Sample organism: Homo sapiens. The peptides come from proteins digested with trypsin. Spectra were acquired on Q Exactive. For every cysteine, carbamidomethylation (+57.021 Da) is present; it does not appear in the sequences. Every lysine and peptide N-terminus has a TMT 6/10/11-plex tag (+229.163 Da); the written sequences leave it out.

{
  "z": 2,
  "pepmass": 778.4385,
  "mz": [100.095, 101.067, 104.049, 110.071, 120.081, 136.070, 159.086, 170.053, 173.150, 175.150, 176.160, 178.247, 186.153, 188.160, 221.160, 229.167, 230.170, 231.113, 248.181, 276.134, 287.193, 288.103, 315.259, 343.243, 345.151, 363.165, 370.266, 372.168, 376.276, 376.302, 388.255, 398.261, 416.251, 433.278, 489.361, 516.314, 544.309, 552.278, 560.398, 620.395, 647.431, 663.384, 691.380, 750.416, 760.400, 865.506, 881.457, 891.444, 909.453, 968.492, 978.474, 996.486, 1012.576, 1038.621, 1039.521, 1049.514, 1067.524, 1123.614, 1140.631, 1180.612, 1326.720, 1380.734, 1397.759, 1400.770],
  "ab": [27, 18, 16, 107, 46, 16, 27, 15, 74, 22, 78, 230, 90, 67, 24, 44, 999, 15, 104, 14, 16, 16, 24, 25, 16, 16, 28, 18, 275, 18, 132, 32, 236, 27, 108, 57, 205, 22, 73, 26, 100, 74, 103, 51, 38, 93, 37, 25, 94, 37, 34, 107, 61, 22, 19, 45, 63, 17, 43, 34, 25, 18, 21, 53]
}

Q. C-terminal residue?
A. Lysine (K)

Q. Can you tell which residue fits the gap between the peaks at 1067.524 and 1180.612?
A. Taking the difference yields 113.088, in agreement with leucine or isoleucine (L/I), residue mass 113.084.

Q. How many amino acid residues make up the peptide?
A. The peptide has 9 residues.

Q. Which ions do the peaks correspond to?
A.
* 120.081 = immonium F
* 230.170 = cleaved tag
* 276.134 = internal QF
* 363.165 = internal QFS
* 376.276 = y1
* 388.255 = a1
* 416.251 = b1
* 489.361 = y2
* 516.314 = a2
* 544.309 = b2
* 560.398 = y3
* 647.431 = y4
* 663.384 = a3
* 691.380 = b3
* 760.400 = b4-H2O
* 865.506 = y6
* 881.457 = a5
* 891.444 = b5-H2O
* 909.453 = b5
* 968.492 = a6
* 978.474 = b6-H2O
* 996.486 = b6
* 1012.576 = y7
* 1039.521 = a7
* 1049.514 = b7-H2O
* 1067.524 = b7
* 1123.614 = y8-NH3
* 1140.631 = y8
* 1180.612 = b8

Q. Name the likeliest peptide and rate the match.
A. WQFSMSAIK (very high)

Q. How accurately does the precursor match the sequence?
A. The calculated m/z equals 778.4390; accordingly, the error equals -0.6 ppm.

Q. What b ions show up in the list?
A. b1, b2, b3, b5, b6, b7 and b8.

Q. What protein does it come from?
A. Transcription elongation regulator 1 (TCERG1, O14776), residues 600 to 608.